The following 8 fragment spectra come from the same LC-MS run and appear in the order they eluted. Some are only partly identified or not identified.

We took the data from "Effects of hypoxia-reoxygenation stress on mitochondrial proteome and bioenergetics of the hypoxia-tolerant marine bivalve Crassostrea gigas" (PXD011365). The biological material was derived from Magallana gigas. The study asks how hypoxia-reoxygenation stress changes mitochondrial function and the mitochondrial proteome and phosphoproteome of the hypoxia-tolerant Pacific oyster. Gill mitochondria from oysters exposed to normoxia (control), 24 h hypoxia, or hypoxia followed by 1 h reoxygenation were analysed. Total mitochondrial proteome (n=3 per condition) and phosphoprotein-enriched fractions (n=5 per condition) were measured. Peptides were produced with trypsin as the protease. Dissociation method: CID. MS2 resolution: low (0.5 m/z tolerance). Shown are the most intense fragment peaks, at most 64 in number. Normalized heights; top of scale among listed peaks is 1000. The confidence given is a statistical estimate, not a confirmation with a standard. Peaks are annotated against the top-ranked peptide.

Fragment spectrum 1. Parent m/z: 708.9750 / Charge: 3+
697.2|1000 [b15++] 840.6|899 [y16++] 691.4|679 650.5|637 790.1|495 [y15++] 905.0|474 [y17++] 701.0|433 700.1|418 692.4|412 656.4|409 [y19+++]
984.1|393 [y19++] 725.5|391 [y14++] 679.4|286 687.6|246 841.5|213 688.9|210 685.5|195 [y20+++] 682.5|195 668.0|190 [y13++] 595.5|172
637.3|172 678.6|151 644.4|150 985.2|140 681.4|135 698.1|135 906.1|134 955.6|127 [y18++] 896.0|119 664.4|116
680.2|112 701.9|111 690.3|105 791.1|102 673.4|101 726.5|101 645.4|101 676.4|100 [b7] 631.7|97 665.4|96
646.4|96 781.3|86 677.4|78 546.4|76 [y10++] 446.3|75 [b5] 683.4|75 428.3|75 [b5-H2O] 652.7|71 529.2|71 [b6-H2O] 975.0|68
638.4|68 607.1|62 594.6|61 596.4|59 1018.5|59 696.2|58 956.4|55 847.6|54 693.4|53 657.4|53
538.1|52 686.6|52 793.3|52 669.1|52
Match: ASGTETEN[Deamidated]GDATAGENKTENK
Confidence in the match: 70%
Next best: none close

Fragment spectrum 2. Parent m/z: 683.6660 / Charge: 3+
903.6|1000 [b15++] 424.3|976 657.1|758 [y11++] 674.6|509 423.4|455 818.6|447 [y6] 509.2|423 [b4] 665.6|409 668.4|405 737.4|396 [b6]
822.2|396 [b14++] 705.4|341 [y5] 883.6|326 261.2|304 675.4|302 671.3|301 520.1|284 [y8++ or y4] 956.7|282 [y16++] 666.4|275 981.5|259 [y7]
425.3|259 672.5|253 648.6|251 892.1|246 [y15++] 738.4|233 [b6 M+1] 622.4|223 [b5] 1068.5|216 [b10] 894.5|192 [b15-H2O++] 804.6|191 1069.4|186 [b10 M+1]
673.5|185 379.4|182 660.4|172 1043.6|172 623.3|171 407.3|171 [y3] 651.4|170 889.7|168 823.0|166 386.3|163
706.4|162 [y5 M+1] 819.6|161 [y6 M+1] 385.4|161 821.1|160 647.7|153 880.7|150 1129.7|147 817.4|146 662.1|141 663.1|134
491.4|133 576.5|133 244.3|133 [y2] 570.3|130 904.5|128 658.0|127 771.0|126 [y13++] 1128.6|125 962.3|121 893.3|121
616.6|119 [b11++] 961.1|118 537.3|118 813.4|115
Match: HEQNIDC[Carbamidomethyl]GGGYIK[Carbamidomethyl]LYPK
Confidence in the match: 75%
Next best: none close

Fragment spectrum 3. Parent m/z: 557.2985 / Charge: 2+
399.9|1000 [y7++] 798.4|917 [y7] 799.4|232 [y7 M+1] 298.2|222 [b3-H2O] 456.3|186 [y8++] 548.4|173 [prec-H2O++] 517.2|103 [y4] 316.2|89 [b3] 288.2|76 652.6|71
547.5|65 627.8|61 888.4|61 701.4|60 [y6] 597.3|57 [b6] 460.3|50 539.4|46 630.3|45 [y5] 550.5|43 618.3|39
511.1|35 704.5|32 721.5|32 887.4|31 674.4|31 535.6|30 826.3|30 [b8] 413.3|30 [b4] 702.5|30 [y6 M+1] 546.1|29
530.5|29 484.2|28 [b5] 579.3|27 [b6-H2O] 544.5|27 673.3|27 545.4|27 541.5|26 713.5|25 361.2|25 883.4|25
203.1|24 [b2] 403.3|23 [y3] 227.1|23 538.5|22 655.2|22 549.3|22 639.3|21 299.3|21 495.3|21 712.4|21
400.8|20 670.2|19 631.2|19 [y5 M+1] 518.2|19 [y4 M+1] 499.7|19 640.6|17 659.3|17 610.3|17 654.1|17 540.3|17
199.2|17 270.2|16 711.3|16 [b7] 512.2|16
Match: DSLPAINDVR[Methyl]
Confidence in the match: 80%
Next best: DSLPAIND[Methyl]VR (5%)

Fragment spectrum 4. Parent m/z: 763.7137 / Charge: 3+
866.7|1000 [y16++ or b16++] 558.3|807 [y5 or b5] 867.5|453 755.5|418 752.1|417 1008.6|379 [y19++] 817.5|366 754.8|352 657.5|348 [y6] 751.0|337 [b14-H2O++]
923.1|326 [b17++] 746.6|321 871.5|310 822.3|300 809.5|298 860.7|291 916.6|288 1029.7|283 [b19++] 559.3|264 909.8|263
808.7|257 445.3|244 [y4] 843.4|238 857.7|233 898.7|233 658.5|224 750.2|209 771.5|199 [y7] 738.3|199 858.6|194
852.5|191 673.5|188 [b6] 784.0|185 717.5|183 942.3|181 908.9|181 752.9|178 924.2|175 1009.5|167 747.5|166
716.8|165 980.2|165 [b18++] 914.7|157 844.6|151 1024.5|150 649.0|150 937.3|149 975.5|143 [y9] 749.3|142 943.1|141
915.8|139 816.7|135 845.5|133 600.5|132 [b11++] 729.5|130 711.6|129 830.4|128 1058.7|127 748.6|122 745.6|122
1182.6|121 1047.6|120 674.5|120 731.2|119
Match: VC[Propionamide]NAVDPSKDVDGFNVINVGR
Confidence in the match: 75%
Next best: none close

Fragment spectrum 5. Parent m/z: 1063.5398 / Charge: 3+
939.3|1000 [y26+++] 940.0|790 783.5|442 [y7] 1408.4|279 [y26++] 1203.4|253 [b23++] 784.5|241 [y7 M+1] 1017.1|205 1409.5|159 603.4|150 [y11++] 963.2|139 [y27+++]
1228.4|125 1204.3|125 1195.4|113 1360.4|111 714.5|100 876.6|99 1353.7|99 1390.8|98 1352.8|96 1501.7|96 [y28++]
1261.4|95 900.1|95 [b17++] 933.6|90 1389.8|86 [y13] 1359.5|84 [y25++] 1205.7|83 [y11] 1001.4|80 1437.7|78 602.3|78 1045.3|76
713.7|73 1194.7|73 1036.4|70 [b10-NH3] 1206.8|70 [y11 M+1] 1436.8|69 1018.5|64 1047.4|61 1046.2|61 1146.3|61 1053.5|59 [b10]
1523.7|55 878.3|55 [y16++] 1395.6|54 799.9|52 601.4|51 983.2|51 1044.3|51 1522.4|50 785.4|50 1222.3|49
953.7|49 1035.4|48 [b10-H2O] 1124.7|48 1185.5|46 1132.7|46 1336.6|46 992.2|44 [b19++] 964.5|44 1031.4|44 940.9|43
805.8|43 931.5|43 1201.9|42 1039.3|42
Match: SVDAPPTQQEPPSVHDLPSPPLDPPELLSK via the M+1 peak
Confidence in the match: 50%
Next best: SVDAPPTQQ[Deamidated]EPPSVHDLPSPPLDPPELLSK (10%); SVDAPPTQ[Deamidated]QEPPSVHDLPSPPLDPPELLSK (10%)

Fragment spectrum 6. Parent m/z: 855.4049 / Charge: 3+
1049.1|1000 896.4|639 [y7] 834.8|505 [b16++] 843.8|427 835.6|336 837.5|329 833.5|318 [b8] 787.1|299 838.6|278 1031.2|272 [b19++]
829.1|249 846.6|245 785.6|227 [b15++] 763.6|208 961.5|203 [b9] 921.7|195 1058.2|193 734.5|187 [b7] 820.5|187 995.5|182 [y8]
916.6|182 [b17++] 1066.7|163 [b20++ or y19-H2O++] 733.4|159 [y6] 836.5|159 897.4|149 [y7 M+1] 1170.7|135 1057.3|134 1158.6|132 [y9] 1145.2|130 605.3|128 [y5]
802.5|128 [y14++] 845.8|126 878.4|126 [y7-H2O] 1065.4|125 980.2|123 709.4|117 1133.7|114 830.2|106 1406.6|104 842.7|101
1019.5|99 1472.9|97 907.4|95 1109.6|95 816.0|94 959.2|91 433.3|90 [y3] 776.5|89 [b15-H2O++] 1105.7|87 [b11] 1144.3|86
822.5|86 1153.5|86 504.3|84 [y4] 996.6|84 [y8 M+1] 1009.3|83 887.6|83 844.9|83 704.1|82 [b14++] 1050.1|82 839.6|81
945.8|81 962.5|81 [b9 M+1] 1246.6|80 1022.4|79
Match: IPFGGYVVQGSN[Deamidated]GEYVYQTAEER
Confidence in the match: 90%
Next best: none close
Mods: deamidation on N12
Theoretical neutral mass: 2563.1867 Da
Explained intensity: 38%
Cleavages seen: 11 of 22
Taxon: Magallana gigas
Order taken from the database: I1-V7, G10-S11, N12-E14, E21-R23

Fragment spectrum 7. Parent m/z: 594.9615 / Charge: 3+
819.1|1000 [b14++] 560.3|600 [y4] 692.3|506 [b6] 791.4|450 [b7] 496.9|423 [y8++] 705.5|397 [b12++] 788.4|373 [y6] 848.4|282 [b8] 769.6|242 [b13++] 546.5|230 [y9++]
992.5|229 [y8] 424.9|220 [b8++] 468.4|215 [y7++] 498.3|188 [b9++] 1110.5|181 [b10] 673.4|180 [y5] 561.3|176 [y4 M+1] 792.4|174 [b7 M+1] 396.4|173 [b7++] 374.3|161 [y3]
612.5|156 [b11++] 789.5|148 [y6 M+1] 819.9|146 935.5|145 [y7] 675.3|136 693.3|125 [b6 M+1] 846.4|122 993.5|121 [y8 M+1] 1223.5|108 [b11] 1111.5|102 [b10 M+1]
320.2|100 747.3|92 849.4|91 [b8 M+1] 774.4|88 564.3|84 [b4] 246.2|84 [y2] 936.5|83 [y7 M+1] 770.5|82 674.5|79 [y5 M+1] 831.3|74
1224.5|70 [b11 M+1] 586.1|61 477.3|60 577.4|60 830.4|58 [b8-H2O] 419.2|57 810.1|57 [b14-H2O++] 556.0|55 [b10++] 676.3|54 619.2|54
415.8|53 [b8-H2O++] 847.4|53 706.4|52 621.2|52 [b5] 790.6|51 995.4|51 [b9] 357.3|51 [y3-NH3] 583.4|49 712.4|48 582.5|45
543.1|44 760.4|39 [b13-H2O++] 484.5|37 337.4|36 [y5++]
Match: [Carbamidomethyl]-YDDIGAVGFDLWQVK
Confidence in the match: 50%
Next best: YD[Carbamidomethyl]DIGAVGFDLWQVK (10%); YDD[Carbamidomethyl]IGAVGFDLWQVK (10%)

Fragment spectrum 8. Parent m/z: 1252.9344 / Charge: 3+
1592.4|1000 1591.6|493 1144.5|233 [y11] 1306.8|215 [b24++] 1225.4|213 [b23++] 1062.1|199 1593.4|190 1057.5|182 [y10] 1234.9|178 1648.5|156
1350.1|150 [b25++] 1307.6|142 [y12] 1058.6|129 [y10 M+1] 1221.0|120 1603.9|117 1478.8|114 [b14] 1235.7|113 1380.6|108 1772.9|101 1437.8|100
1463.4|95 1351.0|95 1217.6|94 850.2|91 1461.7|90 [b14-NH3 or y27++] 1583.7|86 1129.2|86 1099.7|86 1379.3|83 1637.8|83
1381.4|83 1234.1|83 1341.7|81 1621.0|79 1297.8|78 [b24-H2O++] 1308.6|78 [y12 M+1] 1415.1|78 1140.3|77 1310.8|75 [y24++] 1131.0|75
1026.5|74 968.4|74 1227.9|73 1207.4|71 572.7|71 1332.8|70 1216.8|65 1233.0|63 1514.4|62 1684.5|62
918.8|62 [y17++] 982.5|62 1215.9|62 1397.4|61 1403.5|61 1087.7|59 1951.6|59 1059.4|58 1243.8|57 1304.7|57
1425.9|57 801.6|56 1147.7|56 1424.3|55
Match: VIDSFDGTTSLNEVQSILSSQNLYSPGPC[Carbamidomethyl]EPATTK via the M+1 peak
Confidence in the match: 40%
Next best: VIDSFDGTTSLN[Deamidated]EVQSILSSQNLYSPGPC[Carbamidomethyl]EPATTK (5%)